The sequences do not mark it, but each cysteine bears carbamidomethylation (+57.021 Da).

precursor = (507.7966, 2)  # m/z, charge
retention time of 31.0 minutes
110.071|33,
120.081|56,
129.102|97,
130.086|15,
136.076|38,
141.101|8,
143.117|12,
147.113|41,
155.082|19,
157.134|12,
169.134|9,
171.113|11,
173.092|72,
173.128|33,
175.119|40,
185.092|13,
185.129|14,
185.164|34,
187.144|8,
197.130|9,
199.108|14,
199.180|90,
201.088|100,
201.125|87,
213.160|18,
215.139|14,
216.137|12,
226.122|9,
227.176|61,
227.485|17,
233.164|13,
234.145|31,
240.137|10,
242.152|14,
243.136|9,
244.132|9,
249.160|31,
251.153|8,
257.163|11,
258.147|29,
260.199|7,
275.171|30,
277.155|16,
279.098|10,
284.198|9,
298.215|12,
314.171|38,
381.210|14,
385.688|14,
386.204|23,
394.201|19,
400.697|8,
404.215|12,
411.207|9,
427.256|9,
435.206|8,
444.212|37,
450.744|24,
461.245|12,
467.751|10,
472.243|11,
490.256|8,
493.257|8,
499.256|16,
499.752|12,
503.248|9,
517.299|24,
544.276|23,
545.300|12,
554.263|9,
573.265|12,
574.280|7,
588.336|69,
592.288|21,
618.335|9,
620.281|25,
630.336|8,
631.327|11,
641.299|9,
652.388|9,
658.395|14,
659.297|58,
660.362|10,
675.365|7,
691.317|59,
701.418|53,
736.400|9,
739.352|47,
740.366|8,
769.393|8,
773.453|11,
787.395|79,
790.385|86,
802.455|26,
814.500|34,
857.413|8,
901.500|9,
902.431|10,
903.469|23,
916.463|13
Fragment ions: 147.113 = y1 +K, 275.171 = y2 +Q, 404.215 = y3 +E, 517.299 = y4 +L, 588.336 = y5 +A, 701.418 = y6 +L, 814.500 = y7 +L, 201.088 = b2 +AE, 314.171 = b3 +L, 427.256 = b4 +L, 129.102 = y1-H2O, 130.086 = y1-NH3, 257.163 = y2-H2O, 258.147 = y2-NH3, 386.204 = y3-H2O, 173.092 = a2, 298.215 = internal-LLA
Interpretation: AELLALEQK [99%]
Modifications: none; Elemental formula: C45H79N11O15; Theoretical neutral mass: 1013.5757 Da; Bonds covered: 7 of 8; Neutral mass: 1013.579 Da; Order not shown by the fragments: A1-E2

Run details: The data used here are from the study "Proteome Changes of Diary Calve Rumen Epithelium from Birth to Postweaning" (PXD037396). Biological source: Bos taurus. The sample: strain: Holstein; material: rumen epithelium. Proteins were digested with trypsin. Spectra were recorded on Q Exactive HF using HCD fragmentation.